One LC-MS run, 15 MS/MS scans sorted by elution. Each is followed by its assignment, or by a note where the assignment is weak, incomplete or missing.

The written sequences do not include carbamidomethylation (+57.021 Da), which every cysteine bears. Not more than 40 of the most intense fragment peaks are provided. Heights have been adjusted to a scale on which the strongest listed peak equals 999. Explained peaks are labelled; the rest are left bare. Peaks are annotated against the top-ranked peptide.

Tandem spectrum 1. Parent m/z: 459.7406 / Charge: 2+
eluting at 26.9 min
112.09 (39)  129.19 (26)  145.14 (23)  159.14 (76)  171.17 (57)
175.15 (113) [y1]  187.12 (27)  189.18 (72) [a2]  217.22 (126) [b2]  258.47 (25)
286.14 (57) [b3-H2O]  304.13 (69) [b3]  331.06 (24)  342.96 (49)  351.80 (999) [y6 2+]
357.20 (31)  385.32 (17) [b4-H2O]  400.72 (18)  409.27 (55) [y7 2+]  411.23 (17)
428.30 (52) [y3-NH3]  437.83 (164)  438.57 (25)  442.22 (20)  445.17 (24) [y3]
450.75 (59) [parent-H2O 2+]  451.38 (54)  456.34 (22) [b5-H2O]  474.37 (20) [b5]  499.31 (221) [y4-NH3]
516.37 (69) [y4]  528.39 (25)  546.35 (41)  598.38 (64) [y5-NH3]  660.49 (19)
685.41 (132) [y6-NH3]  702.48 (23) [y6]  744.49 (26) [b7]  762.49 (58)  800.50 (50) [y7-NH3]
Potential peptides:
- TDSVANRR	0.99
Calculated mass: 917.4679 Da
Bonds covered: 6 of 7
Residues the ladder does not order: N6-R7

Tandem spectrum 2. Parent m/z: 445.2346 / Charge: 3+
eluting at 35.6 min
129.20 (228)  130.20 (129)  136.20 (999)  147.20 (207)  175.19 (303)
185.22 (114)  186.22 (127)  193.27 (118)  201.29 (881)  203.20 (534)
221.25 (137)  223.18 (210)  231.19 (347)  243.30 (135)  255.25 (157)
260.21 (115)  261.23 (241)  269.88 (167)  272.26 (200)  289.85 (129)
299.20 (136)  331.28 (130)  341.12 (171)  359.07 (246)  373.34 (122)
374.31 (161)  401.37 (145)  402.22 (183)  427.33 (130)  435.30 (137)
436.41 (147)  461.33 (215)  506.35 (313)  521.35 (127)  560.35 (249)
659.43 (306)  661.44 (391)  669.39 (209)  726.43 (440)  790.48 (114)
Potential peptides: no confident match

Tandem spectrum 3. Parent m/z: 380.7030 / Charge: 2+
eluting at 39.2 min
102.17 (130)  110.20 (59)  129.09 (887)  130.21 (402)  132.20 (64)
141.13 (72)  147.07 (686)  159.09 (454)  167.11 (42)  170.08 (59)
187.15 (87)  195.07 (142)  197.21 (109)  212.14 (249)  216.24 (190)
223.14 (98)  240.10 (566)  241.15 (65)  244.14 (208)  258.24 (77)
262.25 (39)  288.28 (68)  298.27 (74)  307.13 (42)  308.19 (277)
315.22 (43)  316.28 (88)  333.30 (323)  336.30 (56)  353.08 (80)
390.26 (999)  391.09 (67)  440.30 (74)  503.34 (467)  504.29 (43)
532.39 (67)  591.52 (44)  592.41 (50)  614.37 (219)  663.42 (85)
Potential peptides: unassigned

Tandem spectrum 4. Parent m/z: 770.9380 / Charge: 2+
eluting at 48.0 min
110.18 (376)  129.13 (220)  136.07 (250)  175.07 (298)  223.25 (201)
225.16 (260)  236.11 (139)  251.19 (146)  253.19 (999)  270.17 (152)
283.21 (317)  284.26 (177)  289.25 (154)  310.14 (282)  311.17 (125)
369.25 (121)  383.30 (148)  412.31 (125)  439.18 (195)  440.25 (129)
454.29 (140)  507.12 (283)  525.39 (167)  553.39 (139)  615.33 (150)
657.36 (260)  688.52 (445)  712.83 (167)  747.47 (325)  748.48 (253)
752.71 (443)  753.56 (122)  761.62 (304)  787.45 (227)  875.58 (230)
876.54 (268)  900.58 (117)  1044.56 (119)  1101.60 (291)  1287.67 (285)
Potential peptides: unidentified

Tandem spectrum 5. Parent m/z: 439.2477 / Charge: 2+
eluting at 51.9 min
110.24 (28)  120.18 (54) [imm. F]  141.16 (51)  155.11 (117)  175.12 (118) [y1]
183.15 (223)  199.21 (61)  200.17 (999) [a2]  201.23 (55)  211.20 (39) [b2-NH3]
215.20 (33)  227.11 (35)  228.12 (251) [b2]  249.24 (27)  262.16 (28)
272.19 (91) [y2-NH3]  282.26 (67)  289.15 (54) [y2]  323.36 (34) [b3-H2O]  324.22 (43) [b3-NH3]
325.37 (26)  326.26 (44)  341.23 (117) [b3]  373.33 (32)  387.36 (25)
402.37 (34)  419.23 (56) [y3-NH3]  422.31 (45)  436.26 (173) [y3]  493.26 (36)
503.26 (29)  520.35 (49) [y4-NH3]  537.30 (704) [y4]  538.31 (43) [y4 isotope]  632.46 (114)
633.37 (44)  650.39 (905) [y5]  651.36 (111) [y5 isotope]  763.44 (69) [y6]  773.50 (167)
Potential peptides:
- NLLTFNR	0.99
Calculated mass: 876.4818 Da
Bonds covered: 6 of 6
Residues the ladder does not order: none

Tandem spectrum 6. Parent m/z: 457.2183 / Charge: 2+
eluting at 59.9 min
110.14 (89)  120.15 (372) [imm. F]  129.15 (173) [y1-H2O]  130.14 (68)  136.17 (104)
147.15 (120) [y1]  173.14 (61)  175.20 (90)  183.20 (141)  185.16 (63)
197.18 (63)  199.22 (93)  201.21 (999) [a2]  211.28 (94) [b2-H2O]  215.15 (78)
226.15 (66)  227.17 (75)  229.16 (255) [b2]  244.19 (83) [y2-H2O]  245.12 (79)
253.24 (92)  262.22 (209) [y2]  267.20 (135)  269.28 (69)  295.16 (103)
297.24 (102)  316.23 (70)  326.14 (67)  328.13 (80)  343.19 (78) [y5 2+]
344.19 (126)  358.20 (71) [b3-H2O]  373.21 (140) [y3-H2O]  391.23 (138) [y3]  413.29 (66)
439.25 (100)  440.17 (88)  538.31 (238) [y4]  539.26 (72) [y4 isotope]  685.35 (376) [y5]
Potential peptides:
- DLFFEDK	0.95
Calculated mass: 912.4229 Da
Bonds covered: 5 of 6
Residues the ladder does not order: D1-L2

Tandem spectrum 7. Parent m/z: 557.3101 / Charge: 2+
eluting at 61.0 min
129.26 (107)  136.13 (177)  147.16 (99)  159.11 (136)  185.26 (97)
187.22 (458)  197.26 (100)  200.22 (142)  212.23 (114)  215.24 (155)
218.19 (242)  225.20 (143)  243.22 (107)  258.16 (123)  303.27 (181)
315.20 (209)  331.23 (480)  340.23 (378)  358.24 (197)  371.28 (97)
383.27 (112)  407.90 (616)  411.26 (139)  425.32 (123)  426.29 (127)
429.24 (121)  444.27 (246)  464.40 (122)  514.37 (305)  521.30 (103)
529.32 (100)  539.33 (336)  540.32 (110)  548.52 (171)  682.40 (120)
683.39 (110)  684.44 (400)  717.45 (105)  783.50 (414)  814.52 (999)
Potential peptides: not identified

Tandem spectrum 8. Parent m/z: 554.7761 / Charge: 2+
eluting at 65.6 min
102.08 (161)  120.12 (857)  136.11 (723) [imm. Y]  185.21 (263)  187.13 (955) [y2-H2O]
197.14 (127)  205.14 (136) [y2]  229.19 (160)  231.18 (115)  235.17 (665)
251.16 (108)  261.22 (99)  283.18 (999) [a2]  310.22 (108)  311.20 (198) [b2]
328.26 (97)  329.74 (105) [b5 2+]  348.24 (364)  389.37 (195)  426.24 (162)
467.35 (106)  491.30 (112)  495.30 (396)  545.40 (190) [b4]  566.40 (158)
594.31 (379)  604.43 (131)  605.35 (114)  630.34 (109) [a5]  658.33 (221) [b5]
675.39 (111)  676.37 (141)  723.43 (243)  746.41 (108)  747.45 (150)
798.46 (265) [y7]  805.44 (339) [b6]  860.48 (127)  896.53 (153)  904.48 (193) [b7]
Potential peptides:
- FYPHIFVEG	0.75

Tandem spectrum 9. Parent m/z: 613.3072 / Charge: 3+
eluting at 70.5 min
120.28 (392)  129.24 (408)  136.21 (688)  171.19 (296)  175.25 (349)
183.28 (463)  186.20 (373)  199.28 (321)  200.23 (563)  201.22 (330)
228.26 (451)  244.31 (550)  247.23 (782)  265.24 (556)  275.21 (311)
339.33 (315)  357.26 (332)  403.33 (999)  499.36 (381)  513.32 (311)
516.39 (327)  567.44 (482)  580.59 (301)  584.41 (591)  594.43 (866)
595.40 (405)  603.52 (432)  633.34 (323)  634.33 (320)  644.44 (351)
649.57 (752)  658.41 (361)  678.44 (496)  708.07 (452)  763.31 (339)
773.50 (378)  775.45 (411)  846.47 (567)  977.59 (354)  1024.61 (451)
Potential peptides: no reliable match

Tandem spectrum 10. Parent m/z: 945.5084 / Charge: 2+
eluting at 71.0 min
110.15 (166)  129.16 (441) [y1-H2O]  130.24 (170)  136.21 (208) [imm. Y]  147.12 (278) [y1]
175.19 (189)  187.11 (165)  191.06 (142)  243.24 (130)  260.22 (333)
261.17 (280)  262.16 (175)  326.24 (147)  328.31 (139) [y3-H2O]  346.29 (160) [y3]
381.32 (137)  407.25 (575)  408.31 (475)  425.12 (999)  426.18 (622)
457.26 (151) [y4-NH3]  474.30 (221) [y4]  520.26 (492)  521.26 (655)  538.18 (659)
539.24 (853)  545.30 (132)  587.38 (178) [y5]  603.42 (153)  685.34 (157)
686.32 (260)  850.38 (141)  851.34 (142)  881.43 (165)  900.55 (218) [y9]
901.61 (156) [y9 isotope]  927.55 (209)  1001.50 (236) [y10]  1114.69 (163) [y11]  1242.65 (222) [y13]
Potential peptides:
- GYINSLGALTGGQALQQAK	0.90
Calculated mass: 1889.0007 Da
Bonds covered: 8 of 18
Residues the ladder does not order: G1-L6, G7-A8, G11-A14, Q17-A18

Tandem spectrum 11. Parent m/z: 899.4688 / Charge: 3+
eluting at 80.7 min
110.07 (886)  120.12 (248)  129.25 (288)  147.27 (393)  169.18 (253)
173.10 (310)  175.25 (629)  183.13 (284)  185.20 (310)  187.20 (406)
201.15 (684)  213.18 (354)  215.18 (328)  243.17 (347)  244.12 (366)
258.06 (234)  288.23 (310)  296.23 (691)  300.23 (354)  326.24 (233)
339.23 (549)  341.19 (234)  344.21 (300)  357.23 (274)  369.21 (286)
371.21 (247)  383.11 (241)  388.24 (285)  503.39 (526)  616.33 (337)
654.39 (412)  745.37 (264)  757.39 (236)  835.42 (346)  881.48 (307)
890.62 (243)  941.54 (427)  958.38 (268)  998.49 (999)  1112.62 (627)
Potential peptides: none found

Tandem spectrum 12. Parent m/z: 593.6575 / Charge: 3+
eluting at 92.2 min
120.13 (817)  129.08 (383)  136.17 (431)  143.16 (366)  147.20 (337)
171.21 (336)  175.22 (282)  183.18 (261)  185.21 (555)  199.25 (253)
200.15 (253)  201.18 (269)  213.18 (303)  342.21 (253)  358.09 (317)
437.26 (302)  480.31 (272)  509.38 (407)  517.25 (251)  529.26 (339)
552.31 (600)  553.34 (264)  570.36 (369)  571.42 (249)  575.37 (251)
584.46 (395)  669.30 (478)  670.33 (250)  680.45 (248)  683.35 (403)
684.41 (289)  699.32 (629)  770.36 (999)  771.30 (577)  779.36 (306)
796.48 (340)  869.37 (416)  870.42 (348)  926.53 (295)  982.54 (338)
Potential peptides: unknown

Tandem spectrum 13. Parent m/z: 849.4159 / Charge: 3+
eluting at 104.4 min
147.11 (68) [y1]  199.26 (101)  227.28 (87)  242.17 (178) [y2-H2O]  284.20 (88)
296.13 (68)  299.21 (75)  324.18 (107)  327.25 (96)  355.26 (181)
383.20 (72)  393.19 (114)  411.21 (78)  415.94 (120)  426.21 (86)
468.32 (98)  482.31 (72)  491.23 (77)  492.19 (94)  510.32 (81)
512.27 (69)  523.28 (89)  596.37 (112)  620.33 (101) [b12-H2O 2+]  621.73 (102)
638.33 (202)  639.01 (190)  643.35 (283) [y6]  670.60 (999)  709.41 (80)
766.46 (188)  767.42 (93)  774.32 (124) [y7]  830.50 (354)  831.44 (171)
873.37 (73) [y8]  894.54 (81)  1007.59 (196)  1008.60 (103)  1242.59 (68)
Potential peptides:
- TTDVTGTIELPEGVEMVMPGDNIK	0.35

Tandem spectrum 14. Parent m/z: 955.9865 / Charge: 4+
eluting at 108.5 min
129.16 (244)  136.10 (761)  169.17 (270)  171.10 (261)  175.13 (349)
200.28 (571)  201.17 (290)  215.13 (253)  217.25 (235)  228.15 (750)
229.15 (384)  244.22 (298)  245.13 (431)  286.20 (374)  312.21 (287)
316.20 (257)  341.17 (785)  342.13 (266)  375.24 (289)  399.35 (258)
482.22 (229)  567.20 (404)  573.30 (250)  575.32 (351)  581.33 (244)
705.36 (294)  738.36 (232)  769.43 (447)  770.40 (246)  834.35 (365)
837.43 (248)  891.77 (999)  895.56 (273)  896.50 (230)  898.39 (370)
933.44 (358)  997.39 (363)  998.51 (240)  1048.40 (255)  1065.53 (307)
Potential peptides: unassigned

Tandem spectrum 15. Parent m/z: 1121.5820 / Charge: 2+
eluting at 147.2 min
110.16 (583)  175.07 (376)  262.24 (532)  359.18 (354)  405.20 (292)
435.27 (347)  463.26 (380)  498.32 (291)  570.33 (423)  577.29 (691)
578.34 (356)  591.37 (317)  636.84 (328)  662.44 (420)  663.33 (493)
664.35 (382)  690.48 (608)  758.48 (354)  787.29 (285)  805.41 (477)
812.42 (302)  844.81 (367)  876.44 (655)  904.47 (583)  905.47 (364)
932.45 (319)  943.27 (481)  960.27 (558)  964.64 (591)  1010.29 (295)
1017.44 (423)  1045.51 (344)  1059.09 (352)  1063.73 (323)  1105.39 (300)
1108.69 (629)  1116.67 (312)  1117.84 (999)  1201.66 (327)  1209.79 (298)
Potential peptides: no confident match

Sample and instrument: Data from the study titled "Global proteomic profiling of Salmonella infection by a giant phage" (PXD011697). The sample was prepared from Salmonella phage SPN3US. Recorded for this sample: material: cells; medium: M9CA medium with glucose. Enzymatic digestion was performed using trypsin. Spectra were acquired on Orbitrap Fusion Lumos. Fragment masses are of low resolution, good to about 0.5 m/z.